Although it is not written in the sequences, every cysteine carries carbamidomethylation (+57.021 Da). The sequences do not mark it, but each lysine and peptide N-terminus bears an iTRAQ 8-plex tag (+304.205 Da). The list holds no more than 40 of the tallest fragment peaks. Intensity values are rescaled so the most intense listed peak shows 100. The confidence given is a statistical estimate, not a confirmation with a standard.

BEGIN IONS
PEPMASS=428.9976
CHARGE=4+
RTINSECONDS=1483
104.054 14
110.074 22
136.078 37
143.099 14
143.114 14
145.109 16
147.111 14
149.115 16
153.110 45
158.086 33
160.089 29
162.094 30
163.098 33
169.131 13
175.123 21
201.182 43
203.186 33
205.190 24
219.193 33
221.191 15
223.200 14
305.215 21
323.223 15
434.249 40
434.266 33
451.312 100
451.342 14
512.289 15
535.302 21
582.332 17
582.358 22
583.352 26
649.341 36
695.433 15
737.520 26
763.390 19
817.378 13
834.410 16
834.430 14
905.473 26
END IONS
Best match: ETNNAAIIMK - 99%
Modifications: only the fixed ones | Error: -8.1 ppm | Share of listed intensity explained: 30% | Bond coverage: 9 of 9 | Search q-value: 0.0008 | Source protein: Glia maturation factor (GMFB, A0ABI7WLN9) | Protein positions: 26-35 | Taxon: Felis catus
Annotated peaks:
451.312	y1
434.249	b1
649.341	b3
905.473	b6
582.358	y2
535.302	b2
763.390	b4
695.433	y3
104.054	imm M
834.430	b5

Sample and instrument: Species: Felis catus. Recorded for this sample: time: 7 days post-infection. Protease: trypsin. The spectra were recorded on TripleTOF 5600.